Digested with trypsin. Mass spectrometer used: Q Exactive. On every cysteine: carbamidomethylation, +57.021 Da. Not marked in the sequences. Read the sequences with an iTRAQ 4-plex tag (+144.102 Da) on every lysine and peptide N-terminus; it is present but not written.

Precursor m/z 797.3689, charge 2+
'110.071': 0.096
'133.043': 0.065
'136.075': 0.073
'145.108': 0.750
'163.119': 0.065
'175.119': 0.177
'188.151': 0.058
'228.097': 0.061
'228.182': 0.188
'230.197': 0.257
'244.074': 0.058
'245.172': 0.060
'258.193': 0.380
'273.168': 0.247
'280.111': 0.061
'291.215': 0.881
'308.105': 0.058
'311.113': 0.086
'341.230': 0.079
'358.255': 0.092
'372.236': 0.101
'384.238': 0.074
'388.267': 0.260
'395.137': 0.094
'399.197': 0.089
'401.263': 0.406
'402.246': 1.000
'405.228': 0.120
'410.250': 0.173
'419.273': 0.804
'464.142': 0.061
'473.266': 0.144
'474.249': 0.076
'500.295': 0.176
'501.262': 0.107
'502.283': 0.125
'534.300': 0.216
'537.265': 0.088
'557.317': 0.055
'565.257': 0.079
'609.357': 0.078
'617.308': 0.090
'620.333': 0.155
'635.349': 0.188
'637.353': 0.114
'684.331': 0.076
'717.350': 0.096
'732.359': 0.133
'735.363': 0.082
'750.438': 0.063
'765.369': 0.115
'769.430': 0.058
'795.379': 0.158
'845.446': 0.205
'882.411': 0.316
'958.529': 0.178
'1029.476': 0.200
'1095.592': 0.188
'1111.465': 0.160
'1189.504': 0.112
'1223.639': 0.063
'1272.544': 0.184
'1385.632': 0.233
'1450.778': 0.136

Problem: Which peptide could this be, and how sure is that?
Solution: LM[Oxidation]CFSCTDQK - almost certain, 99%

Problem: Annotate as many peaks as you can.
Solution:
ion	m/z
y2-NH3	402.246
y1	291.215
y2	419.273
whole tag	145.108
y2-H2O	401.263
b1	258.193
y6	882.411
a1	230.197
y3	534.300
y7	1029.476
y4	635.349
y9-CH4SO	1272.544
b8-CH4SO	1111.465
y5	795.379
b2	405.228
precursor-CH4SO 2+	765.369
y8	1189.504
b3-CH4SO	501.262
internal-CFS	395.137
a3	537.265
b5-CH4SO	735.363
b2-CH4SO	341.230
b3	565.257
imm(C(cam))	133.043
internal-SCTD	464.142
internal-CF-CO	280.111
internal-CF	308.105

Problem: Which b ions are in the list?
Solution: b1, b2 and b3.

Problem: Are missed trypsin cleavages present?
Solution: None were missed.